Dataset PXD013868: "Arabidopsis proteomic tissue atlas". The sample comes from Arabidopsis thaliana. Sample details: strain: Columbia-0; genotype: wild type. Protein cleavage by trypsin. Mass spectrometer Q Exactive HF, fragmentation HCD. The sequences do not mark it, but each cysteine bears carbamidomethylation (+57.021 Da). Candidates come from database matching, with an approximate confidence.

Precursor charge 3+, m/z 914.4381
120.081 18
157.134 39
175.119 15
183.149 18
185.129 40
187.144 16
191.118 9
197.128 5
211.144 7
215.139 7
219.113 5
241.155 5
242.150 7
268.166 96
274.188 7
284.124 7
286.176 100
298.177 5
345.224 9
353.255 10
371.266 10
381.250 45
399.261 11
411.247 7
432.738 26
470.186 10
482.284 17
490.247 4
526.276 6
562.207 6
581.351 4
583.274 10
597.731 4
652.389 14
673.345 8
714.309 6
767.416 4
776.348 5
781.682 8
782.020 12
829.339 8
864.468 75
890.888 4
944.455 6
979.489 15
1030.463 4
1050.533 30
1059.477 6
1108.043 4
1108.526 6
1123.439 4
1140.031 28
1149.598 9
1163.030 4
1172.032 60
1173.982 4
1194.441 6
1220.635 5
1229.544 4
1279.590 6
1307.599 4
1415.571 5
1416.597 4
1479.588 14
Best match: AITLPGEGEIMDM[Oxidation]M[Oxidation]AVADPDAVHAVR (uncertain); or AITLPGEGEIM[Oxidation]DMM[Oxidation]AVADPDAVHAVR (outside chance); or AITLPGEGEIM[Oxidation]DM[Oxidation]MAVADPDAVHAVR (outside chance)
Too few site-determining ions to place the modification firmly.
Peak assignments (top candidate): 286.176 [b3] | 268.166 [b3-H2O] | 864.468 [y8] | 1172.032 [y22++] | 381.250 [b4-H2O] | 185.129 [b2] | 157.134 [a2] | 1050.533 [y10] | 1140.031 [y22-CH4SO++] | 432.738 [y8++] | 183.149 [LP-CO internal] | 482.284 [y4] | 187.144 [IT-CO internal] | 979.489 [y9] | 175.119 [y1] | 652.389 [y6] | 399.261 [b4] | 371.266 [a4] | 470.186 [PGEGE internal] | 583.274 [PGEGEI internal] | 1149.598 [y11] | 345.224 [y3] | 215.139 [IT internal] | 242.150 [AVA internal] | 284.124 [PGE internal] | 211.144 [LP internal] | 274.188 [y2] | 1220.635 [y12] | 197.128 [IT-H2O internal] | 581.351 [y5] | 1163.030 [y22-H2O++] | 767.416 [y7] | 490.247 [y9++] | 1030.463 [y19++]